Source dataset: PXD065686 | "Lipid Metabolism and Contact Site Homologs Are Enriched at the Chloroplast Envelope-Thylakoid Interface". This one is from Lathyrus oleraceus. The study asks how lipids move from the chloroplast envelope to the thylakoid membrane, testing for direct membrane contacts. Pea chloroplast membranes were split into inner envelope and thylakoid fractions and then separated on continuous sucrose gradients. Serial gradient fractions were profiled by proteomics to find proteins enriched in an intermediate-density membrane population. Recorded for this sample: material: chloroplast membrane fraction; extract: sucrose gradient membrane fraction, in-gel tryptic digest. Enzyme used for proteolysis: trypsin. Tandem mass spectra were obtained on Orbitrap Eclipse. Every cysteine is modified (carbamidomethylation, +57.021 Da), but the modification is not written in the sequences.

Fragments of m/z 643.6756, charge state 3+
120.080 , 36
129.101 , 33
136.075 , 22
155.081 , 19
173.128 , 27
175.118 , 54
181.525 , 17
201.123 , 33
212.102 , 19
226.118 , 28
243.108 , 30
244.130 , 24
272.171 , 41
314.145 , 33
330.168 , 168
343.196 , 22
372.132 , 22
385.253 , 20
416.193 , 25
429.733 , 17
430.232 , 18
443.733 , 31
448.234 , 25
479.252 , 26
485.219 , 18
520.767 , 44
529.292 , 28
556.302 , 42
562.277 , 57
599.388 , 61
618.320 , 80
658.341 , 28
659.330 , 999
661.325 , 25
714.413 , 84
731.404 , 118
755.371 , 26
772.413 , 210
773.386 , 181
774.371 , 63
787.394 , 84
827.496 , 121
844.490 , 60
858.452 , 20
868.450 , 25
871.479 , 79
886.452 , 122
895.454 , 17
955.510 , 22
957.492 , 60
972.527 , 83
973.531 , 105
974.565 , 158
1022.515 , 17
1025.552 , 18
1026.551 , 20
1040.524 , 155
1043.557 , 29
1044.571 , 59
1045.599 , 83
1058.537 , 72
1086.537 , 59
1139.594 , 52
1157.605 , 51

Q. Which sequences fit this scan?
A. DKVSVEDIATVIPNCLR (0.99)

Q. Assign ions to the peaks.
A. int TV-CO = 173.128, y1 = 175.118, int TV = 201.123, int PN = 212.102, b2-H2O = 226.118, b2 = 244.130, y5^2+ = 330.168, b3 = 343.196, int PNC = 372.132, b4 = 430.232, b8^2+ = 443.733, y3 = 448.234, b9^2+ = 479.252, int IPNC = 485.219, b10-H2O^2+ = 520.767, b5 = 529.292, y4 = 562.277, b6 = 658.341, y5 = 659.330, y6 = 772.413, a8 = 858.452, b8-H2O = 868.450, y7 = 871.479, b8 = 886.452, y8-NH3 = 955.510, b9 = 957.492, y8 = 972.527, y9-H2O = 1025.552, y9-NH3 = 1026.551, b10-H2O = 1040.524, y9 = 1043.557, b10 = 1058.537, b11-H2O = 1139.594, b11 = 1157.605
Further peaks fit a co-eluting peptide: GGQAFLDTLLPR/2 at m/z 644.36, with b3 = 243.108, y2 = 272.171, b4 = 314.145, y3 = 385.253, y5 = 599.388, y6 = 714.413, y7 = 827.496, y8 = 974.565, y9 = 1045.599